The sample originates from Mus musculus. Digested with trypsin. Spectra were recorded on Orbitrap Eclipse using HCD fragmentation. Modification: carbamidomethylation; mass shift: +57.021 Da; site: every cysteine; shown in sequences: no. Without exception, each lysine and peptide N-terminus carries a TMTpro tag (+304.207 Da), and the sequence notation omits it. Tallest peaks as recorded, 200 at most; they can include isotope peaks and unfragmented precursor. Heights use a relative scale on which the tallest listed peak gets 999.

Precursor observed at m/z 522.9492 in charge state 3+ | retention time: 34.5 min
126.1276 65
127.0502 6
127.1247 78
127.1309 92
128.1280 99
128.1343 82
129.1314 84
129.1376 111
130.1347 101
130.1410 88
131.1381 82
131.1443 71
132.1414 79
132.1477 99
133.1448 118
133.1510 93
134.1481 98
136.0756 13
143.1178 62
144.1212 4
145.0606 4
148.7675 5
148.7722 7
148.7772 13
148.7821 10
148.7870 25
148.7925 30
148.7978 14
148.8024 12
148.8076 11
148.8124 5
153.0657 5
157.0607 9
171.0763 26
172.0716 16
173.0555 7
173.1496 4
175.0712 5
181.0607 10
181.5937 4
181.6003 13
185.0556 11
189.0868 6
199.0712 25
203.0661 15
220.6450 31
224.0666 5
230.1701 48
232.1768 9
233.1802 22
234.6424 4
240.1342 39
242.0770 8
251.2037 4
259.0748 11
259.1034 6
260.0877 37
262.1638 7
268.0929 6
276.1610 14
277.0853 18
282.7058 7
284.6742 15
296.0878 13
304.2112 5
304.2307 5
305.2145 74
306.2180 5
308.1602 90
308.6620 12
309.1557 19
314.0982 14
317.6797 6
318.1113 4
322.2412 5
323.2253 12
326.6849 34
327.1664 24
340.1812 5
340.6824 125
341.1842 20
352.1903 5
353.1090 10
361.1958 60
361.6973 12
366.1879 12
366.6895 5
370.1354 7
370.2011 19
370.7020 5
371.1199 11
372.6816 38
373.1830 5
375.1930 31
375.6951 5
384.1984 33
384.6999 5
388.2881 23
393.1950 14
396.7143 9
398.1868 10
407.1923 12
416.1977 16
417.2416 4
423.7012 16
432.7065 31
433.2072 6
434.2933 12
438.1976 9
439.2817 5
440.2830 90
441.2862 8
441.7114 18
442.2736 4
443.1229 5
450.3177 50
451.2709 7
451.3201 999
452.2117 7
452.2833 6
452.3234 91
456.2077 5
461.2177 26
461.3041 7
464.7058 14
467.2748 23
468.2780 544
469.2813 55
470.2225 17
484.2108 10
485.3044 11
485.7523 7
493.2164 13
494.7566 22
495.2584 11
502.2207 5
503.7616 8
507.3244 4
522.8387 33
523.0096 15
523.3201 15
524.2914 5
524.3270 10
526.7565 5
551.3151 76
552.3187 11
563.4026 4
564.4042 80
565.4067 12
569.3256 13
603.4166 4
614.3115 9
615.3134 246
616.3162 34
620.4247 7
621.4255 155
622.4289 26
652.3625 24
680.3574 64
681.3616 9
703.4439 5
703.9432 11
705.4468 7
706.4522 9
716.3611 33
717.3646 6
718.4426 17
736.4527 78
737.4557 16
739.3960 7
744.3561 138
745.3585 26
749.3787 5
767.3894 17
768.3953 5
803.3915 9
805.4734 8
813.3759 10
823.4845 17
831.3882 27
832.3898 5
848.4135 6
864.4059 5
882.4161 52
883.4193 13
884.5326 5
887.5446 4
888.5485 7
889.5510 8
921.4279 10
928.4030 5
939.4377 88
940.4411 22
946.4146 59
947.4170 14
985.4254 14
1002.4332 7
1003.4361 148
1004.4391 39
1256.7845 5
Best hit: YM[+15.9949]ESDGIK [firm, 99%]
Modified residues: oxidation on M2
Molecular formula: C56[13C]14H113N11[15N]4O22S
Calculated monoisotopic mass: 1565.8256 Da
Mass error: +0.1 ppm
Backbone bonds with an ion: 7 of 7
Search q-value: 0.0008
Protein's organism: Mus musculus
Precursor neutral mass: 1565.826 Da
Residues the ladder does not order: none
Interpreted peaks:
451.3201,y1
564.4042,y2
282.7058,y2²⁺
621.4255,y3
736.4527,y4
823.4845,y5
468.2780,b1
615.3134,b2
744.3561,b3
831.3882,b4
946.4146,b5
1003.4361,b6
434.2933,y1-NH3
603.4166,y3-H2O
718.4426,y4-H2O
805.4734,y5-H2O
551.3151,b2-CH4SO
680.3574,b3-CH4SO
767.3894,b4-CH4SO
813.3759,b4-H2O
882.4161,b5-CH4SO
928.4030,b5-H2O
939.4377,b6-CH4SO
985.4254,b6-H2O
440.2830,a1
716.3611,a3
803.3915,a4
145.0606,int(DG-CO)
173.0555,int(DG)
175.0712,int(SD-CO)
185.0556,int(SD-H2O)
203.0661,int(SD)
242.0770,int(SDG-H2O)
259.0748,int(M[+15.9949]E-H2O)
260.0877,int(SDG)
277.0853,int(M[+15.9949]E)
136.0756,immonium Y
305.2145,tag ion
126.1276,tag reporter
127.1247,tag reporter
127.1309,tag reporter
128.1280,tag reporter
128.1343,tag reporter
129.1314,tag reporter
129.1376,tag reporter
130.1347,tag reporter
130.1410,tag reporter
131.1381,tag reporter
131.1443,tag reporter
132.1414,tag reporter
132.1477,tag reporter
133.1448,tag reporter
133.1510,tag reporter
134.1481,tag reporter
306.2180,tag ion M+1
441.2862,a1 M+1
452.3234,y1 M+1
469.2813,b1 M+1
552.3187,b2-CH4SO M+1
565.4067,y2 M+1
616.3162,b2 M+1
622.4289,y3 M+1
681.3616,b3-CH4SO M+1
717.3646,a3 M+1
737.4557,y4 M+1
745.3585,b3 M+1
768.3953,b4-CH4SO M+1
832.3898,b4 M+1
883.4193,b5-CH4SO M+1
940.4411,b6-CH4SO M+1
947.4170,b5 M+1
1004.4391,b6 M+1